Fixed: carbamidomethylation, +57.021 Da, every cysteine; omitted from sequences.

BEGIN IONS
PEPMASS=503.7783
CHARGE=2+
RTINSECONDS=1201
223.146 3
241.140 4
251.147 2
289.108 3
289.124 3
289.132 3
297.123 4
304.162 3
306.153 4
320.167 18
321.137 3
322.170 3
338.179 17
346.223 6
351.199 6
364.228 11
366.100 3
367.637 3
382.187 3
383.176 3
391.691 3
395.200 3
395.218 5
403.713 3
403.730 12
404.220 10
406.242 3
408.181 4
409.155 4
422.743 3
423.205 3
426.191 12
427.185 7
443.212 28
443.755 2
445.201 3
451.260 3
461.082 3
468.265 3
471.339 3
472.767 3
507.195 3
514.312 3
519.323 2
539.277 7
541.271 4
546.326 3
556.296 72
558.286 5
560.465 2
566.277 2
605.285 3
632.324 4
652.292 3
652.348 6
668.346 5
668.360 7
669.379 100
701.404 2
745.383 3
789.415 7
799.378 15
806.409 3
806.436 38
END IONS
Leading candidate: SIHLIHMR (possible, 50%); or SLHLIHMR (possible, 50%)
Mass alone cannot separate the I and L versions.
Neutral mass: 1005.542 Da
Fragment assignments for the leading candidate: 251.147 (internal-IH), 289.132 (y(2)-17), 306.153 (y(2)), 320.167 (b(3)-18), 338.179 (b(3)), 351.199 (b(6)^2+), 364.228 (internal-IHL), 382.187 (internal-IHM), 426.191 (y(3)-17), 443.212 (y(3)), 451.260 (b(4)), 539.277 (y(4)-17), 546.326 (b(5)-18), 556.296 (y(4)), 652.348 (y(5)-17), 669.379 (y(5)), 701.404 (b(6)), 789.415 (y(6)-17), 806.436 (y(6))

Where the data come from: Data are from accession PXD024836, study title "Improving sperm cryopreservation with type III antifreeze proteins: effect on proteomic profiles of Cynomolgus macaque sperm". Recorded for this sample: organism: Macaca fascicularis; material: sperm. Proteins were cut into peptides with trypsin. Instrument: timsTOF Pro.